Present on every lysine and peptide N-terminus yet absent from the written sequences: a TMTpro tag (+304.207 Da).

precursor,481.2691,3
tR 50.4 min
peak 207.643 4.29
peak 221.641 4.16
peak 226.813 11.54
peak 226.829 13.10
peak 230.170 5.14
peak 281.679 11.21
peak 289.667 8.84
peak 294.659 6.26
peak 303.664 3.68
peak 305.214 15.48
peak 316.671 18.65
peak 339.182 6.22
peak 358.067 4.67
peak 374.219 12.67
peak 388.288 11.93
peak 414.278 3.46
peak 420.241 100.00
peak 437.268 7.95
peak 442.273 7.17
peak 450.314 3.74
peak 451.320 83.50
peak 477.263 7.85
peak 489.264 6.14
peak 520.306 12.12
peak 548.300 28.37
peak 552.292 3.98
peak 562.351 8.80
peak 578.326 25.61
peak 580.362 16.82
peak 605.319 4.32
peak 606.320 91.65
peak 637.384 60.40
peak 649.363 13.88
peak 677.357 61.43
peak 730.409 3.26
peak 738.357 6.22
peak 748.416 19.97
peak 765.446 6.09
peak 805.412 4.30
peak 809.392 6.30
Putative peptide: DWAQGEK
How sure: 0.99
Lower-ranked matches: none close
Mods: only the fixed ones
Theoretical neutral mass: 1440.7858 Da
Precursor error: -0.2 ppm
Cleavages seen: 6 of 6
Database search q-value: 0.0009
Protein match: Prepilin-type N-terminal cleavage/methylation domain-containing protein (Bd2725, Q6MJP5)
Interpreted peaks: 451.320 y1; 580.362 y2; 637.384 y3; 765.446 y4; 420.241 b1; 606.320 b2; 677.357 b3; 805.412 b4; 562.351 y2-H2O; 281.679 y2-H2O++; 748.416 y4-NH3; 374.219 y4-H2O++; 578.326 a2; 649.363 a3; 305.214 tag ion

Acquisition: Sample: Bdellovibrio bacteriovorus HD100. The sample: strain: HD100 and K-12 MG1655; material: cell pellet; genotype: wild type; medium: Ca/HEPES buffer. For digestion, trypsin was used. Instrument = Orbitrap Fusion Lumos.